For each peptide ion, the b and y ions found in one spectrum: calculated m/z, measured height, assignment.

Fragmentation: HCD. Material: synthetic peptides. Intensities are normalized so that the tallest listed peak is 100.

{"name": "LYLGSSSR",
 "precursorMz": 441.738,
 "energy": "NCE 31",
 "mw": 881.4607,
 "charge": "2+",
 "x": [175.119,277.155,303.664,349.183,385.196,390.239,436.215,493.237,606.321,769.384],
 "y": [9,33,2,2,2,1,6,58,100,19],
 "ann": ["y1","b2","y6^2","y3","y7^2","b3","y4","y5","y6","y7"]}

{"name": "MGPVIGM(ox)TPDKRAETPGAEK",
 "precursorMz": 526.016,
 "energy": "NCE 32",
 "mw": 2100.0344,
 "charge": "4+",
 "x": [147.113,189.069,286.122,479.751,498.274,501.267,516.256,535.263,543.799,572.958,605.980,638.331,649.839,650.331,657.339,700.362,731.357,773.880,802.391,802.394,803.379,858.933,908.467],
 "y": [28,12,10,9,8,8,5,49,75,100,39,25,44,19,25,22,5,9,92,92,26,64,18],
 "ann": ["y1","b2","b3","y9^2","b5","y5","y14^3","y15^3","y10^2","y16^3","y17^3","y18^3","y12^2","b12^2","y19^3","y13^2","y7","y14^2","y15^2","y8","b8","y16^2","y17^2"]}

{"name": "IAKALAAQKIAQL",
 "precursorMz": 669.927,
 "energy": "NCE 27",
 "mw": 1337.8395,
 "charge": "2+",
 "x": [132.102,185.128,260.160,313.223,331.198,384.261,444.282,448.290,497.345,504.832,540.350,568.382,572.377,577.866,604.380,613.385,639.419,700.435,767.477,771.472,842.509,895.572,955.594,1008.656,1026.631,1079.693,1154.726,1225.763],
 "y": [3,20,42,36,26,99,5,6,65,13,16,55,25,100,89,48,26,26,33,58,79,25,57,37,52,44,8,1],
 "ann": ["y1","b2","y2","b3","y3","b4","y4","b9^2","b5","b10^2","b11^2","b6","y5","y11^2","b12^2","y12^2","b7","y6","b8","y7","y8","b9","y9","b10","y10","b11","y11","y12"]}

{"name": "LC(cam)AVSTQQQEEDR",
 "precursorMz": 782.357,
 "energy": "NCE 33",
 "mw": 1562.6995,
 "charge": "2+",
 "x": [175.119,274.122,290.146,345.159,419.188,932.407,1033.454,1120.487,1219.555,1290.592],
 "y": [31,32,11,61,16,16,29,100,38,37],
 "ann": ["y1","b2","y2","b3","y3","y7","y8","y9","y10","y11"]}

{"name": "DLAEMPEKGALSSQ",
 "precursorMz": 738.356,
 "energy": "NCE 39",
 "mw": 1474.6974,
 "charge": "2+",
 "x": [147.076,229.118,234.108,300.155,429.198,434.225,486.229,690.378,916.473,1047.514],
 "y": [100,66,24,32,15,2,3,7,14,3],
 "ann": ["y1","b2","y2","b3","b4","y4","b9^2","y7","y9","y10"]}

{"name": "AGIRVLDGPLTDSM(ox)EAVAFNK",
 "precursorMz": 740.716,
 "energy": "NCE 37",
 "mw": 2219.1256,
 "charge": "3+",
 "x": [129.066,147.113,240.134,242.150,249.163,261.156,398.251,408.224,440.256,479.261,547.322,578.330,610.404,649.367,725.430,778.409,782.452,786.390,992.589,1127.504,1208.663],
 "y": [5,32,8,13,5,38,11,32,8,44,6,13,14,19,64,14,100,5,22,6,12],
 "ann": ["b2","y1","y4^2","b3","b5^2","y2","b4","y3","b9^2","y4","b11^2","y5","b6","y6","b7","y7","b8","b15^2","b10","y10","b12"]}